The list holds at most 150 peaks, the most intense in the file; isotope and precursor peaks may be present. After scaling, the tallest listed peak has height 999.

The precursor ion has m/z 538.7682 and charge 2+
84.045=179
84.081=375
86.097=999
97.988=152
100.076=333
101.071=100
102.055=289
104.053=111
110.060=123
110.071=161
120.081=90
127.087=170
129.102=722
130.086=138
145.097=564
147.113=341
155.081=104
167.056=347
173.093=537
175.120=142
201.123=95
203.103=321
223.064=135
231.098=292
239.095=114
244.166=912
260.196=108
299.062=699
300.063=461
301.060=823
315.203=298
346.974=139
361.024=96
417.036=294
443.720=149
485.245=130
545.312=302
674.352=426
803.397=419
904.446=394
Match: ATTEEVMAPK [confident]
Modifications: none
Molecular formula: C45H77N11O17S
Share of listed intensity explained: 50%
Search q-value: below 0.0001
Source protein: Phosphatidylinositol-binding clathrin assembly protein unc-11 (unc-11, Q9XZI6)
Measured neutral mass: 1075.522 Da
Residues the ladder does not order: A1-T2, V6-M7
Identified fragments: 84.045 imm(E-18); 84.081 imm(K-17); 102.055 imm(E); 104.053 imm(M); 129.102 y1-18; 130.086 y1-17; 145.097 a2; 147.113 y1; 155.081 b2-18; 173.093 b2; 244.166 y2; 315.203 y3; 443.720 y8-18^2+; 545.312 y5; 674.352 y6; 803.397 y7; 904.446 y8

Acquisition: Species of origin: Caenorhabditis elegans. Conditions of this sample: material: whole animals, neuronal proteins labelled by TurboID; genotype: pan-neuronal pkc-1(A160E) gain of function; pan-neuronal TurboID; time: young adult; extract: streptavidin-enriched proteins, total peptides. The digestion used trypsin. Tandem mass spectra were obtained on Q Exactive HF by means of HCD fragmentation.